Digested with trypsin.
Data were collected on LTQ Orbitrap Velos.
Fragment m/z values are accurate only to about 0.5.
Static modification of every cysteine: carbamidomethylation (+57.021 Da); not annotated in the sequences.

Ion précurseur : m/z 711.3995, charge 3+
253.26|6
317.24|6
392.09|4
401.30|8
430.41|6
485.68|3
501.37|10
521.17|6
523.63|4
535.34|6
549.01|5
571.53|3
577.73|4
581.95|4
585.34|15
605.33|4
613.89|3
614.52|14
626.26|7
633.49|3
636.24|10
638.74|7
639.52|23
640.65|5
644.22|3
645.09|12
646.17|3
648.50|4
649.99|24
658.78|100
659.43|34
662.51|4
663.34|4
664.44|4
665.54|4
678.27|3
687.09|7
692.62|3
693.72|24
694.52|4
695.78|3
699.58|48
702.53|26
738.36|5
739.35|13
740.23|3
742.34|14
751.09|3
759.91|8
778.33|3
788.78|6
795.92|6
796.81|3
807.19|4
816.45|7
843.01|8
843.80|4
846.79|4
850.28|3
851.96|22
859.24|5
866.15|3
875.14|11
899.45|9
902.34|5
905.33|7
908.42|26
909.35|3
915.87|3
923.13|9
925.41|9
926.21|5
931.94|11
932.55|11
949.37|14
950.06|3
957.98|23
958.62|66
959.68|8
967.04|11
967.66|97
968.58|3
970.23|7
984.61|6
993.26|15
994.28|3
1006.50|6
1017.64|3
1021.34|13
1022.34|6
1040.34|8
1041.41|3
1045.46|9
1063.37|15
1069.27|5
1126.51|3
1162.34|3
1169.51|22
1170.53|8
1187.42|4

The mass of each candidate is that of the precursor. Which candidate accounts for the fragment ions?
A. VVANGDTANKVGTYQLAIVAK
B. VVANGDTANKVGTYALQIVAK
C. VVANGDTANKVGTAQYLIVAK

The answer is VVANGDTANKVGTYQLAIVAK, option A.

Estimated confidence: 99%
Labelled peaks: 967.66 is y19^2; 908.42 is b18^2; 957.98 is b19^2; 851.96 is b17^2; 993.26 is b20^2; 1063.37 is y10; 742.34 is y7; 614.52 is y6 or b13^2; 875.14 is y17^2; 931.94 is y18^2; 501.37 is y5; 899.45 is b18-H2O^2; 923.13 is y18-H2O^2; 759.91 is b15^2; 905.33 is y8; 317.24 is y3; 1006.50 is y9; 738.36 is y14^2; 1126.51 is b12